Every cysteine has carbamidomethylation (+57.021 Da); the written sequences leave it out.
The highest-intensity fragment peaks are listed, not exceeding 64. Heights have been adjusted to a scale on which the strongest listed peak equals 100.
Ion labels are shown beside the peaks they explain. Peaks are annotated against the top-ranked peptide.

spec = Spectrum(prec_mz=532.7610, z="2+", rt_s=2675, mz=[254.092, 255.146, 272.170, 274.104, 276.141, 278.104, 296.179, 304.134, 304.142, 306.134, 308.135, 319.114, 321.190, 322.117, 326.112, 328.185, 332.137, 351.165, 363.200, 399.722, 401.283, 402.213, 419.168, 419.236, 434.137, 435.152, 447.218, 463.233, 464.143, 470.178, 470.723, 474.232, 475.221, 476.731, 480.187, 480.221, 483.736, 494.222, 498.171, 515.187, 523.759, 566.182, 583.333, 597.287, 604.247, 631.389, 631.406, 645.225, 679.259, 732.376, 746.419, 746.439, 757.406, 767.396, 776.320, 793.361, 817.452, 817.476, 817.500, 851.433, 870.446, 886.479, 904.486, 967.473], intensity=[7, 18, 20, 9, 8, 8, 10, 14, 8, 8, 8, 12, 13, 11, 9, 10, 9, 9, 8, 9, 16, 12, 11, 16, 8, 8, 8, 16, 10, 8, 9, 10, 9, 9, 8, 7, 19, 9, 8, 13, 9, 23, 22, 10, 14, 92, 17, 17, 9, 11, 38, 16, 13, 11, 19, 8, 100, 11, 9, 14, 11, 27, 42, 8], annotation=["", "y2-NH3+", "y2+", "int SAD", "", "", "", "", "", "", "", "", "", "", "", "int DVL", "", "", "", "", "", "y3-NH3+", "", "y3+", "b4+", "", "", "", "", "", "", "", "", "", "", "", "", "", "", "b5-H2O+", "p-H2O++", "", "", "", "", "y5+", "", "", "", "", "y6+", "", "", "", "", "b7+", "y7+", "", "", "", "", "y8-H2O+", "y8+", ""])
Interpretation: CSADVLFPR
Confidence: very strong
Mods: only the fixed ones | Chemical formula: C46H73N13O14S | Monoisotopic mass: 1063.5121 Da | Observed mass: 1063.507 Da

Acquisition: Digestion was done with trypsin. Acquisition was done on timsTOF Pro.